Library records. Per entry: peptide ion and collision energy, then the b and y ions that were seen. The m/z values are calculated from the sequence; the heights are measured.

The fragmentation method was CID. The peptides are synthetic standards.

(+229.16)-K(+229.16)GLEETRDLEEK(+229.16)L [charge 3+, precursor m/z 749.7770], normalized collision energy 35
443.792 40 b4++
488.282 10 y6++
489.360 130 y2
508.313 30 b5++
558.837 30 b6++
566.332 20 y7++
587.428 80 b1
616.856 999 y8++
618.402 320 y3
636.887 70 b7++
644.450 30 b2
681.377 190 y9++
694.401 260 b8++
757.534 40 b3
802.441 20 y11++
815.464 270 b10++
830.951 100 y12++
860.529 190 y5
879.986 180 b11++
886.576 180 b4
975.556 100 y6
1015.619 380 b5
1058.615 10 b12++
1116.667 10 b6
1232.705 20 y8
1387.795 10 b8

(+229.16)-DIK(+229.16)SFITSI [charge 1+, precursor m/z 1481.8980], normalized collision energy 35
458.281 10 b2
815.539 370 b3
902.571 200 b4
1024.624 180 y7
1049.640 599 b5
1137.708 889 y8
1162.724 999 b6
1263.771 470 b7
1350.803 290 b8

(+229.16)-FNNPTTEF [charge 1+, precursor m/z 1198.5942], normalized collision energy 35
377.239 100 b1
396.177 10 y3
491.282 320 b2
594.277 80 y5
605.324 999 b3
702.377 110 b4
708.320 10 y6
803.425 270 b5
822.363 30 y7
904.473 320 b6
1033.515 619 b7

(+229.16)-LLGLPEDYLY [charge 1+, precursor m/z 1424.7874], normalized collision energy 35
456.338 200 b2
513.360 500 b3
573.255 10 y4
626.444 959 b4
723.497 20 b5
799.351 100 y6
852.539 140 b6
912.435 20 y7
967.566 999 b7
969.456 40 y8
1082.540 30 y9
1130.630 300 b8
1243.714 280 b9

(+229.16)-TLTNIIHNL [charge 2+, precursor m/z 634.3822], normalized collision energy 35
246.145 20 y2
383.204 160 y3
444.302 10 b2
496.288 40 y4
511.813 450 b7++
545.350 10 b3
568.835 999 b8++
659.393 60 b4
772.477 210 b5
885.561 529 b6
1022.620 30 b7

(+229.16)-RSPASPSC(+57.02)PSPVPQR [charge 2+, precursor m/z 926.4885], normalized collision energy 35
386.271 220 b1
400.230 260 y3
456.759 140 b7++
473.303 70 b2
499.299 10 y4
536.774 60 b8++
570.356 50 b3
585.300 20 b9++
596.352 220 y5
606.296 30 y11++
628.816 110 b10++
641.393 140 b4
641.814 30 y12++
677.343 110 b11++
683.383 110 y6
690.340 20 y13++
726.877 340 b12++
728.425 160 b5
733.856 10 y14++
775.403 30 b13++
780.436 430 y7
825.478 100 b6
839.433 519 b14++
940.467 110 y8
1027.499 80 y9
1072.541 60 b8
1124.552 579 y10
1169.594 30 b9
1211.584 220 y11
1256.625 140 b10
1282.621 80 y12
1353.678 20 b11
1379.674 999 y13
1452.747 639 b12
1466.706 709 y14
1677.858 310 b14

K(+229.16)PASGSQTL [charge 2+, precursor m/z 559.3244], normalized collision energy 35
233.150 80 y2
361.208 30 y3
379.224 70 b6++
443.253 470 b7++
448.240 60 y4
455.318 140 b2
493.777 999 b8++
505.262 50 y5
526.355 310 b3
592.294 70 y6
613.387 80 b4
663.331 60 y7
670.409 80 b5
757.441 140 b6
760.384 50 y8
885.499 240 b7
986.547 10 b8

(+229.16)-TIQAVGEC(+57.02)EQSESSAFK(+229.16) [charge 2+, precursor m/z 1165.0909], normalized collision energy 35
331.218 20 b1
376.276 250 y1
444.302 180 b2
523.344 150 y2
572.361 500 b3
594.381 160 y3
643.398 500 b4
681.413 150 y4
742.466 519 b5
768.445 380 y5
794.362 30 y12++
799.488 120 b6
879.414 30 y14++
897.488 140 y6
928.530 330 b7
984.520 280 y7
1088.561 80 b8
1112.578 240 y8
1217.603 140 b9
1241.621 150 y9
1345.662 180 b10
1401.652 310 y10
1432.694 60 b11
1530.694 80 y11
1561.737 150 b12
1587.716 999 y12
1648.769 80 b13
1686.784 260 y13
1735.801 60 b14
1757.821 300 y14
1806.838 90 b15
1885.880 160 y15
1953.906 180 b16
1998.964 70 y16

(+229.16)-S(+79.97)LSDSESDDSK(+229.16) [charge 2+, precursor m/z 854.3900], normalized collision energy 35
376.276 130 y1
397.169 70 b1
463.308 889 y2
498.738 10 y7++
510.253 20 b2
556.251 70 y8++
578.335 490 y3
597.285 20 b3
693.362 90 y4
712.312 390 b4
780.394 300 y5
799.344 90 b5
909.436 120 y6
928.386 60 b6
996.468 999 y7
1015.418 20 b7
1111.495 180 y8
1130.445 240 b8
1198.527 210 y9
1245.472 370 b9
1311.611 160 y10
1332.504 50 b10

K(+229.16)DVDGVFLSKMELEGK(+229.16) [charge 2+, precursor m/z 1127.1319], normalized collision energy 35
376.276 290 y1
433.297 10 y2
473.292 160 b2
552.319 10 b8++
562.340 220 y3
572.361 20 b3
575.821 20 y8++
595.835 30 b9++
659.882 50 b10++
675.424 10 y4
687.387 10 b4
725.402 20 b11++
744.409 40 b5
755.431 40 y11++
783.942 40 y12++
789.924 40 b12++
804.466 70 y5
841.455 60 y13++
843.477 20 b6
846.466 20 b13++
890.989 240 y14++
935.507 40 y6
939.498 679 b15++
948.503 30 y15++
990.546 20 b7
1063.602 999 y7
1103.630 709 b8
1150.634 500 y8
1190.662 629 b9
1263.718 10 y9
1318.757 20 b10
1410.786 10 y10
1449.797 20 b11
1509.855 40 y11
1578.840 10 b12
1691.924 170 b13
1780.972 20 y14
1877.988 130 b15
1895.999 30 y15

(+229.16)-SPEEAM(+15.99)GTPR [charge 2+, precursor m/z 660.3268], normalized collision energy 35
272.172 146 y2
289.142 306 y5++
317.202 999 b1
373.219 40 y3
414.255 13 b2
430.241 107 y4
502.229 93 y9++
543.298 559 b3
577.276 53 y5
648.313 440 y6
672.340 666 b4
743.377 173 b5
777.356 226 y7
890.413 173 b6
906.399 27 y8
947.434 40 b7
1003.451 853 y9
1048.482 266 b8
1145.535 93 b9

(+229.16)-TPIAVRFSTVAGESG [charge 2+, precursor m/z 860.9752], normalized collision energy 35
331.218 230 b1
420.173 30 y5
428.271 20 b2
541.355 60 b3
551.335 20 b8++
590.801 30 y12++
601.858 120 b9++
612.392 100 b4
620.289 20 y7
651.393 150 b10++
686.911 210 b11++
695.870 50 y14++
707.321 30 y8
711.460 90 b5
715.422 190 b12++
779.943 999 b13++
823.459 490 b14++
867.561 20 b6
1010.490 80 y10
1014.630 30 b7
1101.662 50 b8
1109.559 80 y11
1180.596 100 y12
1202.709 20 b9
1293.680 40 y13
1301.778 60 b10
1372.815 60 b11
1390.733 819 y14
1429.836 20 b12
1558.879 10 b13